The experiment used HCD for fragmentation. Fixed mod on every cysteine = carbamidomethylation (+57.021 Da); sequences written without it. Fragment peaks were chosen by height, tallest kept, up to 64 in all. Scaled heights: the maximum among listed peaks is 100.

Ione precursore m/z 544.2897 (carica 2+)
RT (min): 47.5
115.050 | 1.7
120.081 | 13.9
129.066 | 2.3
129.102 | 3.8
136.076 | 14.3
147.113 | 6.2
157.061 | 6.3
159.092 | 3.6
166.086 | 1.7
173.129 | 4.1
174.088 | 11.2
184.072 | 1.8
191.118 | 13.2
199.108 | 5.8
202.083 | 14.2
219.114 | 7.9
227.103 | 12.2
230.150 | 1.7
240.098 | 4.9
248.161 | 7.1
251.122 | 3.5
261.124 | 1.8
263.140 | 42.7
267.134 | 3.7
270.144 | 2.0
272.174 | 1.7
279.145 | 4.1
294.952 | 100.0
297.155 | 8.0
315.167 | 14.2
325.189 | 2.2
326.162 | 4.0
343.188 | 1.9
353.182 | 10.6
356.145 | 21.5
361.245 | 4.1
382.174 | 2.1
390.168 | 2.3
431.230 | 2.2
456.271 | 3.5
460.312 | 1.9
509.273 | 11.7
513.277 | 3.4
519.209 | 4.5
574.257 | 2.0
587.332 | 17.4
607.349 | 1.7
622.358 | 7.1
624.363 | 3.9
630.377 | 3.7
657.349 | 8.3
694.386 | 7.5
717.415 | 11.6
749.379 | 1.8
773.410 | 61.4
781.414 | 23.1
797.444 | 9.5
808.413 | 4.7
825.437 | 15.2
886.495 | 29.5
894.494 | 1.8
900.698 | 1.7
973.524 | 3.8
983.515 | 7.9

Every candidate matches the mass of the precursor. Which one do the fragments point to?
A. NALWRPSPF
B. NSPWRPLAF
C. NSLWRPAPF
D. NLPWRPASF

(C)

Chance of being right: 99%
Fragment assignments:
ion	m/z
imm(F)	120.08
imm(W)	159.09
y1	166.09
a2	174.09
b2-18	184.07
b2	202.08
y2	263.14
b3-18	297.16
b3	315.17
internal-WR	343.19
y4	431.23
internal-LWR	456.27
y5	587.33
b5	657.35
y6	773.41
a7	797.44
b7-17	808.41
b7	825.44
y7	886.50
y8	973.52